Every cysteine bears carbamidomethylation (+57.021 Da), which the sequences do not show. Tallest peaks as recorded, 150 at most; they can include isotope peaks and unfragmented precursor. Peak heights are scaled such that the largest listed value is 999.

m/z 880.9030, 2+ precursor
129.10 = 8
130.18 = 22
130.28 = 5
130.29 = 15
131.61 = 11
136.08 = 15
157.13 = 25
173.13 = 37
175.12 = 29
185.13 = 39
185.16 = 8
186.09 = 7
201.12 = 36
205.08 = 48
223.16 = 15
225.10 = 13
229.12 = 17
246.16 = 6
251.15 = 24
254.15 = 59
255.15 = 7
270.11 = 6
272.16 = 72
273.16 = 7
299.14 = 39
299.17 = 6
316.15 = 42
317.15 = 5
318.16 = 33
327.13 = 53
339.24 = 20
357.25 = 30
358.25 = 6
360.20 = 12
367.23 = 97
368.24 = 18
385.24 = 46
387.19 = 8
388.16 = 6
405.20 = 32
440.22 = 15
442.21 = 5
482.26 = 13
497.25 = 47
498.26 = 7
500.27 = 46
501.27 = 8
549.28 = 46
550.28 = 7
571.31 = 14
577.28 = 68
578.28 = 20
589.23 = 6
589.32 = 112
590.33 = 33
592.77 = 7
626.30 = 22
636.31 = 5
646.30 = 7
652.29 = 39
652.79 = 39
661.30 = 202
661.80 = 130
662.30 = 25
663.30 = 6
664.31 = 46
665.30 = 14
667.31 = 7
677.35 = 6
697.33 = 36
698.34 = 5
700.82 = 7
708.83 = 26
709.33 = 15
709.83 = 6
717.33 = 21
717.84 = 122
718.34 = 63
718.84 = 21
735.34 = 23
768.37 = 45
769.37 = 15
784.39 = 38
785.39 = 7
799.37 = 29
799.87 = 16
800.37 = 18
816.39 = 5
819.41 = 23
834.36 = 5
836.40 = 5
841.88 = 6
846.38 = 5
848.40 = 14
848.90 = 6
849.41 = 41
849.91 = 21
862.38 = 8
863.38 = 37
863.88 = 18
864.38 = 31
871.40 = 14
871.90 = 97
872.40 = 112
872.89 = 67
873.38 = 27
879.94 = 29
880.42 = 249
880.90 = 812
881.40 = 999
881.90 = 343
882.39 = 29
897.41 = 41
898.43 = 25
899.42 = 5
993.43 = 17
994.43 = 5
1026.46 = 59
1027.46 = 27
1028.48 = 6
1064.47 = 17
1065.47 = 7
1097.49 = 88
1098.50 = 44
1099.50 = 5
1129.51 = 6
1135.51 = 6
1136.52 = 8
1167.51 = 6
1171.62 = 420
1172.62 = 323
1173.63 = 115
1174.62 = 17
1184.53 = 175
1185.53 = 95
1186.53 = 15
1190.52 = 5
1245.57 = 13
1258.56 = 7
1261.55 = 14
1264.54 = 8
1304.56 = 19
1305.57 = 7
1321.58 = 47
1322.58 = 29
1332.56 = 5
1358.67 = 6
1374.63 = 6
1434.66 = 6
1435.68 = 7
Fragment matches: y1 = 175.12, y2 = 246.16, y3 = 360.20, y4 = 497.25, y5 = 626.30, y6 = 697.33, y7 = 768.37, y8 = 897.41, y9 = 1026.46, y10 = 1097.49, y11 = 1184.53, y11^2 = 592.77, y12 = 1321.58, y12^2 = 661.30, y13 = 1434.66, y13^2 = 717.84, y14^2 = 799.37, b2 = 327.13, b3 = 440.22, b4 = 577.28, b5 = 664.31, b6 = 735.34, b8 = 993.43, b9 = 1064.47, b10 = 1135.51, b11 = 1264.54, y11-NH3 = 1167.51, y12-NH3 = 1304.56, y12-H2O^2 = 652.29, y13-H2O^2 = 708.83, b5-H2O = 646.30, b6-H2O = 717.33, b7-H2O = 846.38, a2 = 299.14, a4 = 549.28, a5 = 636.31, p-H2O^2 = 871.90, p^2 = 880.90, internal-NA = 186.09, internal-LH-CO = 223.16, internal-HS = 225.10, internal-LH = 251.15, imm Y = 136.08, y4 isotope = 498.26, a4 isotope = 550.28, b4 isotope = 578.28, y12-H2O^2 isotope = 652.79, y12^2 isotope = 661.80, y12^2 2nd isotope = 662.30, y6 isotope = 698.34, y13-H2O^2 isotope = 709.33, y13-H2O^2 2nd isotope = 709.83, y13^2 isotope = 718.34, y13^2 2nd isotope = 718.84, y7 isotope = 769.37, y14^2 isotope = 799.87, y14^2 2nd isotope = 800.37, p-H2O^2 isotope = 872.40, p-H2O^2 2nd isotope = 872.89, p^2 isotope = 881.40, p^2 2nd isotope = 881.90, b8 isotope = 994.43, y9 isotope = 1027.46, b9 isotope = 1065.47, y10 isotope = 1098.50, y10 2nd isotope = 1099.50, b10 isotope = 1136.52, y11 isotope = 1185.53, y11 2nd isotope = 1186.53, y12-NH3 isotope = 1305.57, y12 isotope = 1322.58
Proposed peptides:
1. YYLHSAEEAAEHNAR (confidence 99%)
Chemical formula: C76H109N23O26
Calculated mass: 1759.7914 Da
Precursor mass error: +0.0 ppm
Intensity explained: 63%
Bonds covered: 14 of 14
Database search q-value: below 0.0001
Residues whose order the peaks leave open: none

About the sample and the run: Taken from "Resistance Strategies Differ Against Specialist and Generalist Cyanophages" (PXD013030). Sample details: organism: Synechococcus; treatment: cyanophage infection. Proteins were proteolysed with trypsin. Run on Q Exactive, fragmented with HCD.